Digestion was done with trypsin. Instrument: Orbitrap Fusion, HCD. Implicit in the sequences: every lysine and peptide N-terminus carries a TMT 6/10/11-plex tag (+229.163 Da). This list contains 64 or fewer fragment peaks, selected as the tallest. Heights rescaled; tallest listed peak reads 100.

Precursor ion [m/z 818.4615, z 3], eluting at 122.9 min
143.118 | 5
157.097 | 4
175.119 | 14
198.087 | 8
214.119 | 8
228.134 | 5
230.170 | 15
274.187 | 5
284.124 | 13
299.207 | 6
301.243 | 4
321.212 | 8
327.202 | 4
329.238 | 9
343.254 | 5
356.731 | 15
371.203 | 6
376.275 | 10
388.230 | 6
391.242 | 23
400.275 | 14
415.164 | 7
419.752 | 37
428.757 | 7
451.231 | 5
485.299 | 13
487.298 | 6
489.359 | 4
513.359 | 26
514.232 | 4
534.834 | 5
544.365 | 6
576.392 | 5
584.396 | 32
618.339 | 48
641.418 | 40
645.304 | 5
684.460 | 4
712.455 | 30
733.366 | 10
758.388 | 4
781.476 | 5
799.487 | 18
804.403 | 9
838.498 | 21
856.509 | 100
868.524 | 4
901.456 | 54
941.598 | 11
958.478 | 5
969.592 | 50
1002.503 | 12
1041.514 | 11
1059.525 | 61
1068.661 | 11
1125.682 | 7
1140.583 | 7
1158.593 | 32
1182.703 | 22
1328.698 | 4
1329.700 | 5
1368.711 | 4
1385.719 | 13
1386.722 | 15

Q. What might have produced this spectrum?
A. VALAGASGLVGGIVGTPADMVNVR
Assignment confidence: almost certain
Next best: none found

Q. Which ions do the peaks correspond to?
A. 157.097 int. VG, 175.119 y1, 214.119 int. VN, 228.134 int. GGI, 230.170 whole tag, 274.187 y2, 284.124 int. PAD, 301.243 a1, 327.202 int. GLVG, 329.238 b1, 371.203 y3-NH3, 388.230 y3, 400.275 b2, 415.164 int. PADM, 451.231 y8++, 487.298 y4, 513.359 b3, 514.232 int. PADMV, 584.396 b4, 618.339 y5, 641.418 b5, 684.460 a6, 712.455 b6, 733.366 y6, 781.476 b7-H2O, 799.487 b7, 804.403 y7, 838.498 b8-H2O, 856.509 b8, 901.456 y8, 941.598 a9, 969.592 b9, 1002.503 y9, 1041.514 y10-H2O, 1059.525 y10, 1068.661 b10, 1125.682 b11, 1140.583 y11-H2O, 1158.593 y11, 1182.703 b12, 1328.698 y13, 1329.700 y13 iso1, 1385.719 y14, 1386.722 y14 iso1

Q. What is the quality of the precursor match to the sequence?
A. The mass error is -2.0 ppm, as the calculated m/z is 818.4631.